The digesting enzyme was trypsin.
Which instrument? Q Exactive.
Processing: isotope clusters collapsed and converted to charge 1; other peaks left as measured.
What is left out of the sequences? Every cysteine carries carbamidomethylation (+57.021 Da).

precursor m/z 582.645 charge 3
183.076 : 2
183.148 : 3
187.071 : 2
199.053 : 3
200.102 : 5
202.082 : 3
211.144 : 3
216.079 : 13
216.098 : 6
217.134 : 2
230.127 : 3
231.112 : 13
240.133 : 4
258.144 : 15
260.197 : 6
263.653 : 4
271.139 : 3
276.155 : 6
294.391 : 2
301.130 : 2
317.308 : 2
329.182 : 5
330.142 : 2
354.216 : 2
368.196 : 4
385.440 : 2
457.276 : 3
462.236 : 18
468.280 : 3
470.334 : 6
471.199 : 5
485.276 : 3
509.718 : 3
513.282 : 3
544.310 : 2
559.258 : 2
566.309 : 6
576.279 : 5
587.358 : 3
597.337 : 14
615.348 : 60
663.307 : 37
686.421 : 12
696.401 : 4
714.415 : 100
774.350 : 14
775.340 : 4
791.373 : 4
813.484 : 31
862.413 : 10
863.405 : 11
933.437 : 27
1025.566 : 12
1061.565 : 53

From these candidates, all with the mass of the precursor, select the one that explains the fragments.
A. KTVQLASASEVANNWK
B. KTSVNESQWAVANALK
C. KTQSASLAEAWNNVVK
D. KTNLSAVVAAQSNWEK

D (KTNLSAVVAAQSNWEK).

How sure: 0.99
Interpreted peaks: int(AQ) 200.102 | int(SN) 202.082 | int(TN) 216.098 | y2-H2O 258.144 | b5-H2O^2+ 263.653 | int(AAQ) 271.139 | y2 276.155 | int(NW) 301.130 | int(TNL) 329.182 | int(QSN) 330.142 | b4 457.276 | y3 462.236 | b5 544.310 | y4-NH3 559.258 | y4 576.279 | b6-H2O 597.337 | b6 615.348 | y5 663.307 | a7 686.421 | b7-H2O 696.401 | b7 714.415 | y6-NH3 774.350 | y6 791.373 | b8 813.484 | y7 862.413 | y8 933.437